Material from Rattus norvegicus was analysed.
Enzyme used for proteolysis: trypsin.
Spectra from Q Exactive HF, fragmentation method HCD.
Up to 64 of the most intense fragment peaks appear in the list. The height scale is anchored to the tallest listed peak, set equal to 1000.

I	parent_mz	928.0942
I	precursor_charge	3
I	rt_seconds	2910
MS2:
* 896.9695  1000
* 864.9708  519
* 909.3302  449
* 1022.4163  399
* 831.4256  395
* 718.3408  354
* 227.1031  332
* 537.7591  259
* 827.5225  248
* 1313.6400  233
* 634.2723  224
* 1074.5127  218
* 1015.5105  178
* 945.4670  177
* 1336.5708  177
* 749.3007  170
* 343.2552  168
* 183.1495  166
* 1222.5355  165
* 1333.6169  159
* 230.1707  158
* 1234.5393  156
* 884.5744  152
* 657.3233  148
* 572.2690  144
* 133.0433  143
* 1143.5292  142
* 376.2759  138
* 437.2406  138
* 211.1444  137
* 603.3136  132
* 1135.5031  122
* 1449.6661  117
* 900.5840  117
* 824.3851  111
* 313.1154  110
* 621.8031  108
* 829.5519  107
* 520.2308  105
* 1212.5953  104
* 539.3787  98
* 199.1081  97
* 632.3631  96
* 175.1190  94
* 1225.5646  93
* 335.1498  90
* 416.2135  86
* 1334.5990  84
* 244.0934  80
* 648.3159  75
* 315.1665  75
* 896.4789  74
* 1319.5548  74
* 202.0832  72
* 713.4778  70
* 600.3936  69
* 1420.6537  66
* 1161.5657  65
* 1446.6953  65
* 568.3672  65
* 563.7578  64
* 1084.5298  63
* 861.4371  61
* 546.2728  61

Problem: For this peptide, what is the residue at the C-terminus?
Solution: Arginine, written R.

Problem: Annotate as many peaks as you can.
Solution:
ion	m/z
imm(C(cam))	133.04
y1	175.12
whole tag	230.17
internal LNS	315.17
y2	335.15
y4	520.23
b3	603.31
y5	634.27
b4	718.34
y6	749.30
b5	831.43
y7	909.33
b6	945.47
y8	1022.42
b7	1074.51
y9	1135.50
y10	1222.54
b8	1234.54
y11-NH3	1319.55
b9	1333.62
y11	1336.57
b10	1446.70
y12	1449.67

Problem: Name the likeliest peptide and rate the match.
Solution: (+229.16)-NC(+57.02)VDINEC(+57.02)VLNSLLC(+57.02)DNGQC(+57.02)R
Chance of being right: 0.99

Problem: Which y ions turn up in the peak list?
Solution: y1, y2, y4, y5, y6, y7, y8, y9, y10, y11 and y12.

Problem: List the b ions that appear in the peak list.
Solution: b3, b4, b5, b6, b7, b8, b9 and b10.

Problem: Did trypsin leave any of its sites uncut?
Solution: No, none.

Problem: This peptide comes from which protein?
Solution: Fibrillin-1 (Fbn1, A6HPX0), residues 763 to 783.